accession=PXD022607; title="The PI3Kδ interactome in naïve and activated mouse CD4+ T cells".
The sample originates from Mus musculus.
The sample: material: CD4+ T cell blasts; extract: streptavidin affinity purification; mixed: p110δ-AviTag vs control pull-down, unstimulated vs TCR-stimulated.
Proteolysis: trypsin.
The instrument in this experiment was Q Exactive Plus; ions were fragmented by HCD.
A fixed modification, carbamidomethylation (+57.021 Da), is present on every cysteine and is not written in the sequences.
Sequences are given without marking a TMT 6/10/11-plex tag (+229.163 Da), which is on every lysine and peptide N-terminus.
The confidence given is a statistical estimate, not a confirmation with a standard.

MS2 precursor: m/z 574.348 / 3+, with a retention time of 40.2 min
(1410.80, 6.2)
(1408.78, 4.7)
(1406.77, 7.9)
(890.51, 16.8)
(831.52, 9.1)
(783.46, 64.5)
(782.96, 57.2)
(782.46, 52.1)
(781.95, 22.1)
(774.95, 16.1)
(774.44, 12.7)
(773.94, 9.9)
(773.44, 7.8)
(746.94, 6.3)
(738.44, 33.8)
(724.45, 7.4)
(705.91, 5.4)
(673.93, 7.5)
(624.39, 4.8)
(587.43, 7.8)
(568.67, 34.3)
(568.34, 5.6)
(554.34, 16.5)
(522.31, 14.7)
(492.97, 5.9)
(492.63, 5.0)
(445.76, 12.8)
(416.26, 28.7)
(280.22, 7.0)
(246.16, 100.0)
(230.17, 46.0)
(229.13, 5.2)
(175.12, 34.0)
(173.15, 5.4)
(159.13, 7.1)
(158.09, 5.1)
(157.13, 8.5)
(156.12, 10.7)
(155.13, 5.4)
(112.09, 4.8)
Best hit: KMGDKVEAR
Assignment confidence: 99%
Chemical formula: C66[13C]12H136N17[15N]3O20S
Calculated mass: 1720.0274 Da
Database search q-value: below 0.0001
Measured neutral mass: 1720.022 Da
Order not fixed by the main ion series: M2-D4
Assignments: 246.16 (y2); 230.17 (tag ion); 568.67 (precursor-NH3 3+); 175.12 (y1); 738.44 (b7 2+); 416.26 (y5 2+); 890.51 (b4); 445.76 (b4 2+); 831.52 (y5); 587.43 (b1); 673.93 (b6 2+); 568.34 (precursor-H2O 3+); 229.13 (y2-NH3); 158.09 (y1-NH3); 624.39 (b5 2+); 112.09 (immonium R-NH3)